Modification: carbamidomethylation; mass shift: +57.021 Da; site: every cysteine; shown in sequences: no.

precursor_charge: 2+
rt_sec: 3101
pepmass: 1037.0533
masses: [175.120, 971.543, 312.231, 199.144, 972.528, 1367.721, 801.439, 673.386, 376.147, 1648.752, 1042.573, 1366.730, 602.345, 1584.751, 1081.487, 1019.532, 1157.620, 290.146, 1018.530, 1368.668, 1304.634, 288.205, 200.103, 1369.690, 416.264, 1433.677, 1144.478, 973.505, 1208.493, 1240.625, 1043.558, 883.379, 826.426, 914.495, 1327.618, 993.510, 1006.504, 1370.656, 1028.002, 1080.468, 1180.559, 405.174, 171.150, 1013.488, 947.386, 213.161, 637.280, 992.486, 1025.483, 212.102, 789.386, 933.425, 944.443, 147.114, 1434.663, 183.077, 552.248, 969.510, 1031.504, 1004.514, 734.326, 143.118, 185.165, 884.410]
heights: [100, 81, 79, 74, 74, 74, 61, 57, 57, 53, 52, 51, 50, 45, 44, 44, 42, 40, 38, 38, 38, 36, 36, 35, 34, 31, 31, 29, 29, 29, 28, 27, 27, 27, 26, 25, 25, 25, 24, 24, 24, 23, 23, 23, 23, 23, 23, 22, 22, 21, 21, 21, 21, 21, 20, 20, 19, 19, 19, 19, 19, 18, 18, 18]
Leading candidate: VVLLSQEM(ox)DAGLQAWQLR, probability 0.99
Modified residues: oxidation on M8
Elemental formula: C91H149N25O28S
Monoisotopic mass: 2072.0725 Da
Precursor mass error: +9.4 ppm
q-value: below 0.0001
Organism: Homo sapiens
Neutral mass: 2072.092 Da
Stretches of unproven order: S5-Q6, G11-L12
Marked peaks: a2 at 171.150; y1 at 175.120; b2 at 199.144; y2 at 288.205; b3 at 312.231; y3 at 416.264; y4 at 602.345; y5 at 673.386; y6 at 801.439; y8 at 971.543; b9-18 at 1013.488; b9 at 1031.504; y9 at 1042.573; y10 at 1157.620; y11 at 1304.634; y12-64 at 1369.690; y12 at 1433.677; y14 at 1648.752

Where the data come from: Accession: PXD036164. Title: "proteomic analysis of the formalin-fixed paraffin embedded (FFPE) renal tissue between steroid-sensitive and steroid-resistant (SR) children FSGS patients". organism=Homo sapiens. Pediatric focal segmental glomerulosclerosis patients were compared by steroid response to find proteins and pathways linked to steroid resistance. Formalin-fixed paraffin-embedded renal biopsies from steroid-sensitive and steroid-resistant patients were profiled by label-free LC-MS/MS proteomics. Experimental condition: material: kidney biopsy, formalin-fixed paraffin-embedded; clinical group: focal segmental glomerulosclerosis (children). The digestion used trypsin. Instrument used: Q Exactive HF. Fragmentation used: HCD.